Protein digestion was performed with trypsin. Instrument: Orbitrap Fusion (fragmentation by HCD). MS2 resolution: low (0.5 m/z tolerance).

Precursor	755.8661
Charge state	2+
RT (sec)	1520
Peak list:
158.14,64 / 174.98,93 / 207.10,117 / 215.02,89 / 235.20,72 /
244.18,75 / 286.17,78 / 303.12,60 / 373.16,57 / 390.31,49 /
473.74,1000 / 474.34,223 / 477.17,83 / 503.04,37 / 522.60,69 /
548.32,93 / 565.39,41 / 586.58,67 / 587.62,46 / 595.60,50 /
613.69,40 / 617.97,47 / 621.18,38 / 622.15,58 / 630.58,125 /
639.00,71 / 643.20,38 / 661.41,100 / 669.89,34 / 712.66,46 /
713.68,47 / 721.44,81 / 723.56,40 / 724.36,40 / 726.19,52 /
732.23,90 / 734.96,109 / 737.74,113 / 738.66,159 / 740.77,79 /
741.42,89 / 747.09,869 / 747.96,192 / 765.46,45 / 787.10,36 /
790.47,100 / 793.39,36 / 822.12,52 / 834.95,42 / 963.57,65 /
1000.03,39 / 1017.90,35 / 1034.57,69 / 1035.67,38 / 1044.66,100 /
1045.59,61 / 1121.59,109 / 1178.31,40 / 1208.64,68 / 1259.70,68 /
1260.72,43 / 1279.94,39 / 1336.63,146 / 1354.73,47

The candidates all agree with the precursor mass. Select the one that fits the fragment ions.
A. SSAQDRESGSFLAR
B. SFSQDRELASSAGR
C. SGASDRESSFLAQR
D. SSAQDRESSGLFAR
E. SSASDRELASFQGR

The answer is B, SFSQDRELASSAGR.

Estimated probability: 0.99
Ions assigned: [(158.14, "y1-17"), (174.98, "y1"), (207.10, "a2"), (235.20, "b2"), (286.17, "y3-17"), (303.12, "y3"), (373.16, "y4-17"), (390.31, "y4"), (473.74, "y9^2"), (477.17, "y5"), (548.32, "y6"), (565.39, "b5"), (639.00, "y12^2"), (661.41, "y7"), (721.44, "b6"), (747.09, "parent-18^2"), (790.47, "y8"), (963.57, "b8"), (1034.57, "b9"), (1035.67, "b9 iso1"), (1121.59, "b10"), (1208.64, "b11"), (1259.70, "y12-17"), (1260.72, "y12-17 iso1"), (1336.63, "b13")]